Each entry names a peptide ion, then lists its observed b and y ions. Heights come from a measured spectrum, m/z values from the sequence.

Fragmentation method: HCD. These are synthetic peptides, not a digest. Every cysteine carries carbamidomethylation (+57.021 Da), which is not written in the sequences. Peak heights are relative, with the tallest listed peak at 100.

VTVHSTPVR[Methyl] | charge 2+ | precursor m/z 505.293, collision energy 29
189.135 24 y1
201.123 15 b2
355.701 93 y6++
385.256 18 y3
405.235 42 y7++
437.251 18 b4
455.759 43 y8++
486.303 33 y4
524.283 11 b5
573.336 100 y5
710.394 66 y6
809.463 21 y7
910.510 3 y8

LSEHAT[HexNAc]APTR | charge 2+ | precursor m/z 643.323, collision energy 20
175.119 5 y1
373.219 27 y3
444.257 29 y4
467.225 64 b4
478.743 100 y7++
538.262 76 b5
543.265 59 y8++
586.781 35 y9++
748.384 65 y5
819.421 76 y6
913.426 18 b7
956.480 10 y7

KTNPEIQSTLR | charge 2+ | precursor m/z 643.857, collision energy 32
175.119 8 y1
230.150 7 b2
288.203 2 y2
344.193 9 b3
389.251 2 y3
472.264 18 y8++
476.283 8 y4
529.285 7 y9++
570.288 3 b5
604.341 17 y5
683.372 2 b6
717.425 19 y6
846.468 10 y7
943.521 100 y8
1057.564 40 y9
1112.595 1 b10
1158.611 42 y10

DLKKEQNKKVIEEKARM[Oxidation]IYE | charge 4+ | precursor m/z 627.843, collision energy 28
148.060 100 y1
229.118 12 b2
311.124 58 y2
463.742 19 y7++
485.284 9 b12+++
492.777 30 b8++
528.263 47 y8++
551.640 9 y13+++
556.825 28 b9++
589.654 12 y14+++
594.676 9 b15+++
606.359 19 b10++
614.351 14 b5
646.709 7 b16+++
649.326 12 y10++
662.901 14 b11++
695.721 37 b17+++
698.861 21 y11++
718.053 70 y17+++
727.422 81 b12++
733.416 88 b18+++
760.751 58 y18+++
762.908 35 y12++
787.770 51 b19+++
791.944 26 b13++
798.381 28 y6

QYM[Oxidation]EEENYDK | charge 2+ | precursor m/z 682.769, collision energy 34
147.113 69 y1
262.140 100 y2
292.129 13 b2
425.203 52 y3
439.165 6 b3
537.208 4 y8++
539.246 55 y4
668.289 50 y5
797.331 44 y6
926.374 52 y7
1073.409 18 y8
1236.473 1 y9

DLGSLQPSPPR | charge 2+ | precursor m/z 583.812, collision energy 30
175.119 3 y1
229.118 13 b2
272.172 2 y2
277.158 1 y5++
286.140 8 b3
369.224 9 y3
373.172 12 b4
456.257 3 y4
486.256 5 b5
553.309 100 y5
614.314 4 b6
681.368 23 y6
794.452 12 y7
881.484 4 y8
938.505 22 y9

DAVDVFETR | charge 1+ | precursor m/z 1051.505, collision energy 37
175.119 47 y1
187.071 50 b2
276.167 80 y2
286.140 47 b3
401.167 95 b4
405.209 8 y3
500.235 17 b5
552.278 10 y4
647.304 2 b6
651.346 100 y5
766.373 5 y6
776.346 2 b7
865.441 1 y7
936.479 36 y8

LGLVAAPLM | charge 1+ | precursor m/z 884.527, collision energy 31
150.058 1 y1
171.113 6 b2
263.142 12 y2
284.197 24 b3
360.195 100 y3
383.265 8 b4
431.232 29 y4
454.302 23 b5
502.269 2 y5
525.340 21 b6
622.392 4 b7
735.476 2 b8

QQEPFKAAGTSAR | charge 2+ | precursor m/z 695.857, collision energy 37
175.119 27 y1
257.124 18 b2
333.188 3 y3
381.217 9 y8++
386.167 8 b3
434.236 3 y4
491.257 21 y5
503.277 14 y10++
562.294 36 y6
633.331 70 y7
761.426 30 y8
908.495 18 y9
1005.548 100 y10
1134.590 22 y11

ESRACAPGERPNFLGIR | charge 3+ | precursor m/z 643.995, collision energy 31
175.119 100 y1
217.082 6 b2
338.148 19 b6++
345.224 8 y3
373.183 13 b3
408.740 17 y7++
444.220 8 b4
458.309 10 y4
486.791 31 y8++
557.757 48 b10++
579.823 6 y10++
604.251 6 b5
605.377 10 y5
628.349 88 y11++
663.304 15 b12++
663.867 29 y12++
675.288 33 b6
719.420 10 y6
736.839 29 b13++
743.883 60 y13++
779.401 85 y14++
793.381 25 b14++
816.473 77 y7
821.891 67 b15++
829.362 15 b8
857.452 6 y15++
878.433 38 b16++
958.405 19 b9